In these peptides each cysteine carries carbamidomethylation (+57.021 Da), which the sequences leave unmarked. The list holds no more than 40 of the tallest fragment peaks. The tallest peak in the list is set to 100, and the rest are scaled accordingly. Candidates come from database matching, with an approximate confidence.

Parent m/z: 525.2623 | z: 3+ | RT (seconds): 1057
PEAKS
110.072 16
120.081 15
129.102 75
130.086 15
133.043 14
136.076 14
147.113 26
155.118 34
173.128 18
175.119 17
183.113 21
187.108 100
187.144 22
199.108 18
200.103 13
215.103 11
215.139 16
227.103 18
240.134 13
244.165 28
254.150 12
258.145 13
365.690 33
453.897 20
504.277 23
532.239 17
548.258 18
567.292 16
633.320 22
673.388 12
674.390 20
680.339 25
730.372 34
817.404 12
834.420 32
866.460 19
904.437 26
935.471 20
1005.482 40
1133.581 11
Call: DVPEKTSSPEESIR
Match confidence: almost certain
Formula: C65H108N18O27; Monoisotopic mass: 1572.7631 Da; Mass error: +1.2 ppm; Matched intensity: 42%; From protein: Talin-2 (TLN2, Q9Y4G6); Position in protein: 2165-2178; Precursor neutral mass: 1572.765 Da; Residues whose order the peaks leave open: D1-V2, P3-E4, E11-I13
Peak labels:
y1: 175.119
a2: 187.108
b2: 215.103
y6++: 365.690
y12+++: 453.897
y4: 504.277
y10++: 567.292
y5: 633.320
y12++: 680.339
y6: 730.372
y7: 817.404
y8: 904.437
y9: 1005.482
y10: 1133.581

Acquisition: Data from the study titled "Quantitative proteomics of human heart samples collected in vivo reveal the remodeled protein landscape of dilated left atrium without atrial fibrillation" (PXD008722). Derived from Homo sapiens. The sample: material: right atrium biopsy; clinical group: mitral valve regurgitation; fraction: 7. The digest was prepared with trypsin. Spectra from Q Exactive, fragmentation method HCD.